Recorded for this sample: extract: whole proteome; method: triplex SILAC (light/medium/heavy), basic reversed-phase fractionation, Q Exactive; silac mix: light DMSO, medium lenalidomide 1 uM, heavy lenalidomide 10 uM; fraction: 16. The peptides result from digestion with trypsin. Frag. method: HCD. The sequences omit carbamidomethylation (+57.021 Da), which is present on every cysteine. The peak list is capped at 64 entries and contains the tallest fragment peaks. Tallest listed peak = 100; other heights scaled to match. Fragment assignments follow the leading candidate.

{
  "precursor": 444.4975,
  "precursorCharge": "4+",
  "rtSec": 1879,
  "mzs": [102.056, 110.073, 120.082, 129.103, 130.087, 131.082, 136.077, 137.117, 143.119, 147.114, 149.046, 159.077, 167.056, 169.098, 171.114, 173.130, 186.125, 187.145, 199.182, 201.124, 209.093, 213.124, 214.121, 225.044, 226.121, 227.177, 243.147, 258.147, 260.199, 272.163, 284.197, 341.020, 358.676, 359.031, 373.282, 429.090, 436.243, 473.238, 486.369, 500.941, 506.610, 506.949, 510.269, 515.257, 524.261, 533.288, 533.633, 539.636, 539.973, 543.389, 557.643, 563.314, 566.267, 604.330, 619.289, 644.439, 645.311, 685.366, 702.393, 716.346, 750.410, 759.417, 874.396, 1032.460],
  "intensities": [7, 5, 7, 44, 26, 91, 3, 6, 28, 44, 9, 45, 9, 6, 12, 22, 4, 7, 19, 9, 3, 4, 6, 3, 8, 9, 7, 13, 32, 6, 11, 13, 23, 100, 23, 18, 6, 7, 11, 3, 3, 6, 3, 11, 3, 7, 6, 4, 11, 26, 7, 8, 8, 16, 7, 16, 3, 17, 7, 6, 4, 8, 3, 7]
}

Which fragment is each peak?
147.114 y1; 260.199 y2; 373.282 y3; 187.145 y3(2+); 486.369 y4; 543.389 y5; 644.439 y6; 702.393 y13(2+); 759.417 y14(2+); 506.610 y14(3+); 539.636 y15(3+); 563.314 y16(3+); 159.077 b2; 258.147 b3; 566.267 b11(2+); 645.311 b13(2+); 129.103 y1-18; 130.087 y1-17; 750.410 y14-18(2+); 131.082 a2; 143.119 internal AV-28; 171.114 internal AV; 186.125 internal GK; 199.182 internal LL-28; 214.121 internal VN; 227.177 internal LL; 243.147 internal NK; 272.163 internal TGL; 284.197 internal GLL; 102.056 imm E; 506.949 y14(3+) iso1

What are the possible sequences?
{"SAVNKDGKDSETGLLIK": "99%"}